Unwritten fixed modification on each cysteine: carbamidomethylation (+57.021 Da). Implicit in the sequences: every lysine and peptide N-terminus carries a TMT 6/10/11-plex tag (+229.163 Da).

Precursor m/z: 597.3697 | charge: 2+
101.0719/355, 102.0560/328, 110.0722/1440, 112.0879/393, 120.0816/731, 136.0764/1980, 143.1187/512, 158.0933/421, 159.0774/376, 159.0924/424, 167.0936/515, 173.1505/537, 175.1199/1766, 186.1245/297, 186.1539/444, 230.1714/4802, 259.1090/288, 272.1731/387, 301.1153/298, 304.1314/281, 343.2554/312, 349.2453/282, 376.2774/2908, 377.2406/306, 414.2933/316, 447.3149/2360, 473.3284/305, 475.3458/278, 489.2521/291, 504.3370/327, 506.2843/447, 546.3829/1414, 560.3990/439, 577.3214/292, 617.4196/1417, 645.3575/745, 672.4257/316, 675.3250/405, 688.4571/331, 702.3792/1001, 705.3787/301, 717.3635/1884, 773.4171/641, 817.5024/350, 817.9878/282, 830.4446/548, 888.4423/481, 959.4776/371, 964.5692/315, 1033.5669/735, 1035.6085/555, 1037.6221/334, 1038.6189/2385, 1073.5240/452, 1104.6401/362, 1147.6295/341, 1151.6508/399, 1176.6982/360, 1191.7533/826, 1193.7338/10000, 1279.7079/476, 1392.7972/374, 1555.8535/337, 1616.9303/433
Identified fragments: immonium E = 102.0560 | immonium F = 120.0816 | whole tag = 230.1714 | a1 = 349.2453 | y1 = 376.2774 | b1 = 377.2406 | b2 = 506.2843 | y3 = 546.3829 | b3 = 577.3214 | y4 = 617.4196 | y5 = 688.4571 | b5 = 705.3787 | y6 = 817.5024 | precursor = 1193.7338
Leading candidate: FEAAGLK
ID confidence: confident, 99%
Modifications: only the fixed ones
Matched intensity: 44%
Backbone bonds with an ion: 6 of 6
Order not shown by the fragments: none

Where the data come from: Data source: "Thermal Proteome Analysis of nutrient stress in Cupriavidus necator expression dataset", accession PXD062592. The biological source of the sample is Cupriavidus necator H16. The study examines how Cupriavidus necator H16 responds to nitrogen limitation, which induces PHA bioplastic production. Cells were grown 48 h in minimal gluconate medium with full or limited ammonium. They were compared by expression proteomics and by TMT-labelled thermal proteome profiling of intact cells across a heat gradient. The sample: strain: H16; material: cells. Digestion was done with trypsin. The data come from Q Exactive. Peaks come from MaxQuant's processed lists, in which most multiply charged fragments are given as 1+.